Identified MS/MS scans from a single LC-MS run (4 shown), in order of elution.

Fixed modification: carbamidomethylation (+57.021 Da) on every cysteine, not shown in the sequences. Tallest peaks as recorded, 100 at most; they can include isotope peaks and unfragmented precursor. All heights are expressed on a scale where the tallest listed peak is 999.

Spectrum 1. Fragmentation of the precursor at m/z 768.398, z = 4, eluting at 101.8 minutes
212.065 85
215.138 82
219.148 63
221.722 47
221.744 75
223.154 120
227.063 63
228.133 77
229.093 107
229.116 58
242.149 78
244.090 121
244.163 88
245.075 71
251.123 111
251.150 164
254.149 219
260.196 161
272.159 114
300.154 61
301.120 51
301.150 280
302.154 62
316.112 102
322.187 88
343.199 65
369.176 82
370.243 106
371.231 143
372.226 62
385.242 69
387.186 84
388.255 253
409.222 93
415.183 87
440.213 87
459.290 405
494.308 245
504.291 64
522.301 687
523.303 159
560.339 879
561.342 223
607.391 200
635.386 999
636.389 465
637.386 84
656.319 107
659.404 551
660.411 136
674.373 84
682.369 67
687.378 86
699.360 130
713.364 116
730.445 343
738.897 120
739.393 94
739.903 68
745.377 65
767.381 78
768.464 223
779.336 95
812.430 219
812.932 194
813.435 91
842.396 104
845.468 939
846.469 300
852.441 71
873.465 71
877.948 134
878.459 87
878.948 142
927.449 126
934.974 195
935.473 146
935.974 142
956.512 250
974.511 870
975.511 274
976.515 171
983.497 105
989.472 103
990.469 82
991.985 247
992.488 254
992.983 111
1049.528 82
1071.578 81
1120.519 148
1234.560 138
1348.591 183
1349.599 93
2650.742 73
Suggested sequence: LSALHIPIKDQMEFMNNLEDAVTAQLK picked at isotope +1 [99%]
Source protein: Uncharacterized protein (NITMOv2_1184, A0A0K2G9I3) | Precursor neutral mass: 3069.563 Da (M+1 peak)
Annotated peaks: 635.39 b6+, 845.47 y8+, 560.34 y5+, 974.51 y9+, 522.30 b5+, 659.40 y6+, 636.39 b6+ iso1, 459.29 y4+, 730.45 y7+, 846.47 y8+ iso1, 301.15 int(TAQ), 975.51 y9+ iso1, 992.49 b17++ iso1, 388.26 y3+, 956.51 y9-H2O+, 991.99 b17++, 494.31 a5+, 561.34 y5+ iso1, 254.15 b3-H2O+, 812.43 b14++, 607.39 a6+, 934.97 b16++, 812.93 b14++ iso1, 976.52 y9+ iso2, 251.15 int(LH), 260.20 y2+, 523.30 b5+ iso1, 935.47 b16++ iso1, 371.23 y3-NH3+, 935.97 b16++ iso2, 660.41 y6+ iso1, 877.95 b15++, 699.36 b18+++, 927.45 y16++, 244.09 int(DQ), 223.15 int(LH-CO), 738.90 b13++, 713.36 int(PIKDQM), 272.16 b3+, 992.98 b17++ iso2, 229.09 int(NN), 370.24 y3-H2O+, 316.11 int(EDA), 739.39 b13++ iso1, 813.44 b14++ iso2, 244.16 a3+, 322.19 int(ALH), 415.18 int(EDAV), 387.19 int(DAVT), 674.37 b12++, 242.15 int(QL), 228.13 int(NL), 245.08 int(ED), 385.24 b4+, 343.20 int(AVTA), 504.29 b5-H2O+, 227.06 int(ED-H2O), 302.15 int(TAQ) iso1

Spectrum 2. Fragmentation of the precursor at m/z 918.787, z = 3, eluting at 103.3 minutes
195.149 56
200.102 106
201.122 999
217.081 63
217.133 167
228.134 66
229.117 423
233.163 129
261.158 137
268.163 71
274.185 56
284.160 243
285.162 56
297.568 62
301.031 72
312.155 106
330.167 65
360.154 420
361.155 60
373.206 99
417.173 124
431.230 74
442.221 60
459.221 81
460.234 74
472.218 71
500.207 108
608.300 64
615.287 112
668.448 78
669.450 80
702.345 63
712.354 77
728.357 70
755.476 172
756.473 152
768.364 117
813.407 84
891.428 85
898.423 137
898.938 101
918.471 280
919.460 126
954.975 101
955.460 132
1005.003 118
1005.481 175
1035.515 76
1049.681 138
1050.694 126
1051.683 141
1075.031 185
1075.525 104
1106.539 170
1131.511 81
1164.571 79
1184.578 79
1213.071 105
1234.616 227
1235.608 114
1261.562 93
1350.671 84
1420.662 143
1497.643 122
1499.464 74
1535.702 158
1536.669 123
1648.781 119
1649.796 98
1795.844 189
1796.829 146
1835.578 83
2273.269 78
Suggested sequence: DLTGPFDVIFIDADKTNYLNYYR picked at isotope +1 [99%]
Source protein: O-methyltransferase MdmC (mdmC, A0A0K2G8R7) | Precursor neutral mass: 2753.339 Da (M+1 peak)
Annotated peaks: 201.12 a2+, 229.12 b2+, 360.15 int(PFD), 1234.62 y9+, 1795.84 y14+, 1005.48 y7+, 1106.54 y8+, 1535.70 y12+, 1420.66 y11+, 261.16 int(IF), 898.42 y14++, 233.16 int(IF-CO), 417.17 int(GPFD), 1648.78 y13+, 768.36 y12++, 1235.61 y9+ iso1, 615.29 y4+, 312.16 b3-H2O+, 954.98 y15++, 1649.80 y13+ iso1, 891.43 y6+, 459.22 int(PFDV), 728.36 y5+, 228.13 int(LN), 330.17 b3+, 702.35 y11-NH3++, 361.16 int(PFD) iso1

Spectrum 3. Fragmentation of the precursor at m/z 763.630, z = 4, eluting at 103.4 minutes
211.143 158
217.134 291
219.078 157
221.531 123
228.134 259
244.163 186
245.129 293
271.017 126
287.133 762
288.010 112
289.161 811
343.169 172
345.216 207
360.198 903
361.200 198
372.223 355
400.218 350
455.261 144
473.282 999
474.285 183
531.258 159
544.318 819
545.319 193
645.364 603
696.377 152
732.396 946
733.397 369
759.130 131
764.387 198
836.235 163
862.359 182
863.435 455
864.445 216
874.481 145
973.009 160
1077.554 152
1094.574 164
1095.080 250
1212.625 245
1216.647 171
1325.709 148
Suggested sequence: TANIMDTDPFAVLDREGVGALMSTAIAGGR picked at isotope +2 [90%]
Source protein: Pyruvate, phosphate dikinase (ppdK, A0A0K2GF53) | Precursor neutral mass: 3050.491 Da (M+2 peak)
Annotated peaks: 473.28 y5+, 732.40 y8+, 360.20 y4+, 544.32 y6+, 289.16 y3+, 287.13 b3+, 645.36 y7+, 863.44 y9+, 733.40 y8+ iso1, 372.22 a4+, 400.22 b4+, 245.13 int(IM), 217.13 int(IM-CO), 228.13 int(NI), 1095.08 y22++ iso1, 864.45 y9+ iso1, 361.20 y4+ iso1, 545.32 y6+ iso1, 474.29 y5+ iso1, 862.36 b8+, 343.17 y4-NH3+, 1094.57 y22++, 531.26 b5+, 219.08 int(MS)

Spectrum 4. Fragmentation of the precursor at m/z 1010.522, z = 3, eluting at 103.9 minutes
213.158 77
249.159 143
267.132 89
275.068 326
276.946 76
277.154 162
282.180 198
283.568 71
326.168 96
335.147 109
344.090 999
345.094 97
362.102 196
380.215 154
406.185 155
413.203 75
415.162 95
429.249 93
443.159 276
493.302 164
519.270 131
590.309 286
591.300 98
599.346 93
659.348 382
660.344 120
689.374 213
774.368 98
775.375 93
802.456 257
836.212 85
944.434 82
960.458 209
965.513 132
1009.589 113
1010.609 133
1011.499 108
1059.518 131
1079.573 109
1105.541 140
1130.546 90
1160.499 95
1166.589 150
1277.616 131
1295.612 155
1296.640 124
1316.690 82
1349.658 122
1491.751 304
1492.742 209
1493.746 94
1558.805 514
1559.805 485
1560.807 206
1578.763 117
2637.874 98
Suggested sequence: LYTPGTLVDTEFLSPVESNYLVALACR picked at isotope +1 [90%]
Source protein: DNA mismatch repair protein MutS (mutS, A0A0K2GIR2) | Precursor neutral mass: 3028.544 Da (M+1 peak)
Annotated peaks: 1491.75 y13+, 590.31 y5+, 802.46 y7+, 689.37 y6+, 1492.74 y13+ iso1, 277.15 b2+, 1295.61 y11+, 406.19 y3+, 1166.59 y10+, 249.16 a2+, 965.51 y8+, 1277.62 y11-H2O+, 519.27 y4+, 1578.76 y14+, 1079.57 y9+, 335.15 y2+, 326.17 int(PVE), 1493.75 y13+ iso2, 413.20 int(SPVE)

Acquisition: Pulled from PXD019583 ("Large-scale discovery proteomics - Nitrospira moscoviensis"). Sample species: Nitrospira moscoviensis. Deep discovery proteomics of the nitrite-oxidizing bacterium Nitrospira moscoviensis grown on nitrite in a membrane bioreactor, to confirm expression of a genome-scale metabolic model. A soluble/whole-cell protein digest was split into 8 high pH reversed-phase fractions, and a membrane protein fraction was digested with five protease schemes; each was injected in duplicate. Protease: trypsin. Acquired on Q Exactive.